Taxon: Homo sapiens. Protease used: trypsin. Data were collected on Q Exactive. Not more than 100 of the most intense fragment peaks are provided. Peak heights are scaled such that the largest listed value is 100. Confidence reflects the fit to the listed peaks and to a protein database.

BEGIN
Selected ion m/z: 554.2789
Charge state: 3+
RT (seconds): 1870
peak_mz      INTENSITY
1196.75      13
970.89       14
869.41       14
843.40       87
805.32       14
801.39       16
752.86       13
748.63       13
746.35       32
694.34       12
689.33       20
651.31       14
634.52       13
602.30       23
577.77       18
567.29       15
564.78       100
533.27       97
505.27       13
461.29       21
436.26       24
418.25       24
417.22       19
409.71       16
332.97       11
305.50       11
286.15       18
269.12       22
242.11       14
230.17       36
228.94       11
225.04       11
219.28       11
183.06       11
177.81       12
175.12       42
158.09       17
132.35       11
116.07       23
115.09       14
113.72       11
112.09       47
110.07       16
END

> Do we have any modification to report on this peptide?
Yes, the peptide has a TMT 6/10/11-plex tag on the N-terminus and deamidation on N3.

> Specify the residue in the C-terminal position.
Arginine, symbol R.

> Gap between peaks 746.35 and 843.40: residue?
The match is proline (P): gap 97.05, residue mass 97.05.

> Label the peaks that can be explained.
y1 +R (175.12) | y4 +GQG (417.22) | y6 +GQ (602.30) | y7 +S (689.33) | y8 +G (746.35) | y9 +P (843.40) | y11^2 +ER (564.78) | b2 +(+229.16)-TS (418.25) | b3 +N(+0.98) (533.27) | b5^2 +ER (409.71) | b11^2 (651.31) | y1-NH3 (158.09) | b5-NH3 (801.39) | int(PGS) (242.11) | int(ER) (286.15) | immonium R-NH3 (112.09) | intact tag (230.17)

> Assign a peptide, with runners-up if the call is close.
* (+229.16)-TSN(+0.98)ERPGSGQGQGR | almost certain

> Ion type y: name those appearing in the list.
y1, y4, y6, y7, y8, y9 and y11.

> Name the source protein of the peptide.
Smad nuclear-interacting protein 1 (SNIP1, Q8TAD8), residues 152 to 165.

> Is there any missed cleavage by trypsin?
No.